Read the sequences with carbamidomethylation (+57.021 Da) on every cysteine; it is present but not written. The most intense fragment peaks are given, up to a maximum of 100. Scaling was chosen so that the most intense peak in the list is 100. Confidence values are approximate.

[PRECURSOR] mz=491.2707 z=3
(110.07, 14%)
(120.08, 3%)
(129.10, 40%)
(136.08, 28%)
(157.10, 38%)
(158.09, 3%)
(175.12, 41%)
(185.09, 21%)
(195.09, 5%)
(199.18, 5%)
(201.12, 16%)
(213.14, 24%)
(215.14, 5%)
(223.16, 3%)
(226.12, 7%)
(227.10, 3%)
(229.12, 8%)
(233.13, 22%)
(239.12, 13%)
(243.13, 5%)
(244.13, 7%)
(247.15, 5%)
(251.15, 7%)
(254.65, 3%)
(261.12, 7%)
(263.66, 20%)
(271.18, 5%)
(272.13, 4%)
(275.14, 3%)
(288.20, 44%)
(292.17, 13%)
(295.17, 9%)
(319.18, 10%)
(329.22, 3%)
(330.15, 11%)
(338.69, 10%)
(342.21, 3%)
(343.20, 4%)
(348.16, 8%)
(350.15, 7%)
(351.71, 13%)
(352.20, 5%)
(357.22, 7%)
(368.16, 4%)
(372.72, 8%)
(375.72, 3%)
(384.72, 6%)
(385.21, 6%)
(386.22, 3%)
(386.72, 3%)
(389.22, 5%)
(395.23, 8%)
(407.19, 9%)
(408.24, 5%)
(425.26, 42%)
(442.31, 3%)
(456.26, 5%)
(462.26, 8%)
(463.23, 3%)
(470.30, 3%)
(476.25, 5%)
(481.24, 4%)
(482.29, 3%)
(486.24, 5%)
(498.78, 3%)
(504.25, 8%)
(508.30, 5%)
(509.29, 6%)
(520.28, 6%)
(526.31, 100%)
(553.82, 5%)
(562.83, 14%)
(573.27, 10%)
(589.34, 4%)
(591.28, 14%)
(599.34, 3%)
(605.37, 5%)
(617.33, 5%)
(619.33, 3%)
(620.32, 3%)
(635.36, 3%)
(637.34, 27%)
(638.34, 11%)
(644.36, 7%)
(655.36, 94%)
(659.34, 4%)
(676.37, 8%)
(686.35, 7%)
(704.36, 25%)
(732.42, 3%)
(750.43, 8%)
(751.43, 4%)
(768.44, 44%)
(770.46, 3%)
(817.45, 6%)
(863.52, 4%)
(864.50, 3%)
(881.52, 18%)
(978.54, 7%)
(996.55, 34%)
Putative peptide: SPYKDILETHLR (0.99)
Mods: none
Monoisotopic mass: 1470.7831 Da
Precursor error: +4.9 ppm
Bond coverage: 11 of 11
Source protein: DNA-dependent protein kinase catalytic subunit (PRKDC, P78527)
Taxon: Homo sapiens
Stretches of unproven order: none
Labelled peaks: 175.12 y1, 288.20 y2, 425.26 y3, 213.14 y3²⁺, 526.31 y4, 263.66 y4²⁺, 655.36 y5, 768.44 y6, 384.72 y6²⁺, 881.52 y7, 996.55 y8, 498.78 y8²⁺, 562.83 y9²⁺, 644.36 y10²⁺, 462.26 y11³⁺, 185.09 b2, 348.16 b3, 476.25 b4, 591.28 b5, 704.36 b6, 817.45 b7, 158.09 y1-NH3, 271.18 y2-NH3, 408.24 y3-NH3, 508.30 y4-H2O, 509.29 y4-NH3, 254.65 y4-H2O²⁺, 637.34 y5-H2O, 319.18 y5-H2O²⁺, 750.43 y6-H2O, 375.72 y6-H2O²⁺, 863.52 y7-H2O, 864.50 y7-NH3, 978.54 y8-H2O, 553.82 y9-H2O²⁺, 330.15 b3-H2O, 573.27 b5-H2O, 686.35 b6-H2O, 157.10 a2, 676.37 a6, 201.12 internal DI-CO, 215.14 internal LE-CO, 223.16 internal HL-CO, 229.12 internal DI, 233.13 internal PY-CO, 239.12 internal TH, 243.13 internal LE, 244.13 internal KD, 251.15 internal HL, 261.12 internal PY, 292.17 internal YK, 342.21 internal DIL, 350.15 internal ETH-H2O, 352.20 internal THL, 357.22 internal KDI, 368.16 internal ETH, 407.19 internal YKD, 470.30 internal KDIL, 481.24 internal LETH, 504.25 internal PYKD, 520.28 internal YKDI, 617.33 internal PYKDI, 110.07 Imm-H, 136.08 Imm-Y

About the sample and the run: The sample comes from Homo sapiens. MS2 fragmentation method: HCD.